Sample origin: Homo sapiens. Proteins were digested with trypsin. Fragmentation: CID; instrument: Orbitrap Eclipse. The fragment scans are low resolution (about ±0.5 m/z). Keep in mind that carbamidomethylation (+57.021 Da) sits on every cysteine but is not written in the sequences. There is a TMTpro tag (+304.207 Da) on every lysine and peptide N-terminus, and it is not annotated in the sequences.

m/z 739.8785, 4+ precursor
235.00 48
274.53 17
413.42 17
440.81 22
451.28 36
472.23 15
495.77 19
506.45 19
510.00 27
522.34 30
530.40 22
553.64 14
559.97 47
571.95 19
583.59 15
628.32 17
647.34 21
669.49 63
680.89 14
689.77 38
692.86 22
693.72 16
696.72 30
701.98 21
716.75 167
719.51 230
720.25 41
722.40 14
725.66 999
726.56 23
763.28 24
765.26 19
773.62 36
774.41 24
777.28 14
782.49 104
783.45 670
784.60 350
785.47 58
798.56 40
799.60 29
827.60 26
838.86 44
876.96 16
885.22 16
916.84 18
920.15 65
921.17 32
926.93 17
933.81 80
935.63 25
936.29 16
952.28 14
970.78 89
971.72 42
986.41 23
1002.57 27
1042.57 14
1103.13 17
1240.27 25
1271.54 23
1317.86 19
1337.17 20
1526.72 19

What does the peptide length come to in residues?
Peptide length = 20 residues.

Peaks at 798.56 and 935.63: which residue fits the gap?
The spacing comes out at 137.07. That corresponds to histidine (H), residue mass 137.06.

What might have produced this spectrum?
1. TYVDPHTYEDPTQAVHEFAK 0.99

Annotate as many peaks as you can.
[(725.66, "y16^3"), (783.45, "b4"), (784.60, "b4 iso1"), (719.51, "y16-H2O^3"), (716.75, "y10^2"), (970.78, "y14^2"), (920.15, "y13^2"), (669.49, "y3"), (559.97, "b7^2"), (798.56, "y4"), (451.28, "y1"), (522.34, "y2"), (1002.57, "b15-H2O^2"), (935.63, "y5"), (440.81, "b5^2")]

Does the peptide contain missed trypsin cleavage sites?
None.